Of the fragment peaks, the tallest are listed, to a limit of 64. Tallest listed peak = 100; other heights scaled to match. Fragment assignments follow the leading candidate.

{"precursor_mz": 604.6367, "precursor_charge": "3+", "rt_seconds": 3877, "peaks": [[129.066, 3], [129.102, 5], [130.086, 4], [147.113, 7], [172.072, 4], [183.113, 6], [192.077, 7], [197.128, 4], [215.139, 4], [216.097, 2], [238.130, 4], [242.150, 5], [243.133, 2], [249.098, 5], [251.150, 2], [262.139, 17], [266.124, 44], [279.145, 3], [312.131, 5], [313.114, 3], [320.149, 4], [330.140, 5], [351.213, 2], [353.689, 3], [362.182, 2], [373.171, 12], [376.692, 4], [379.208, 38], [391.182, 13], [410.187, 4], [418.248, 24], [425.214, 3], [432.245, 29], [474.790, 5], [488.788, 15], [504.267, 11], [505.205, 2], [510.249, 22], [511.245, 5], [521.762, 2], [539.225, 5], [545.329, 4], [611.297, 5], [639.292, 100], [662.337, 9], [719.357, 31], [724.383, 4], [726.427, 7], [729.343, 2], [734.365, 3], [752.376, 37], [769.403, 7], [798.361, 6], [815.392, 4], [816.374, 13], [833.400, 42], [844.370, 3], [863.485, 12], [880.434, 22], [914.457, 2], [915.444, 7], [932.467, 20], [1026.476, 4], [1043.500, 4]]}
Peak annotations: 147.113 [y1 +K], 262.139 [y2 +D], 391.182 [y3 +E], 504.267 [y4 +I], 662.337 [y6 +GT], 719.357 [y7 +G], 833.400 [y8 +N], 932.467 [y9 +V], 129.066 [b1 +(cam)-A], 266.124 [b2 +H], 379.208 [b3 +I], 510.249 [b4 +M], 639.292 [b5 +E], 320.149 [b5++], 752.376 [b6 +I], 376.692 [b6++], 880.434 [b7 +Q], 129.102 [y1-H2O], 130.086 [y1-NH3], 373.171 [y3-H2O], 815.392 [y8-H2O], 816.374 [y8-NH3], 914.457 [y9-H2O], 915.444 [y9-NH3], 1043.500 [y10-NH3], 521.762 [y10-H2O++], 734.365 [b6-H2O], 238.130 [a2], 351.213 [a3], 611.297 [a5], 724.383 [a6], 172.072 [int. NG], 197.128 [int. TI-H2O], 215.139 [int. TI], 216.097 [int. GGT], 242.150 [int. IQ], 243.133 [int. EI], 251.150 [int. HI], 330.140 [int. NGGT]
Leading candidate: (cam)-AHIMEIQVNGGTIEDK
Est. probability: 75%
Alternative assignments: AH(cam)IMEIQVNGGTIEDK, 10%
Protein: 60S ribosomal protein L3 (LOC113506956, A0A7E5WYP5)
Location: 178-193
Observed mass: 1810.888 Da

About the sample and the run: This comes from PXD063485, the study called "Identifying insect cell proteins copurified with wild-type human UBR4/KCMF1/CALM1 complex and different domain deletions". Organism of origin: Trichoplusia ni. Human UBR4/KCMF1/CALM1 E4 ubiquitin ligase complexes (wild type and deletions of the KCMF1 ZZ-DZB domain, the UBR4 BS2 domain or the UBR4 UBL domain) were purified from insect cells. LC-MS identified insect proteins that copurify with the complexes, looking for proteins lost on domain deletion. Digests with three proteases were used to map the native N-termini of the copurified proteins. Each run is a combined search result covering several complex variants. The sample: strain: High Five cells; material: purified recombinant human UBR4/KCMF1/CALM1 complex with copurified insect proteins; extract: HisTrap affinity and size-exclusion purification. Proteolysis was carried out with trypsin. Fragment spectra were generated by HCD and measured on Orbitrap Exploris 480.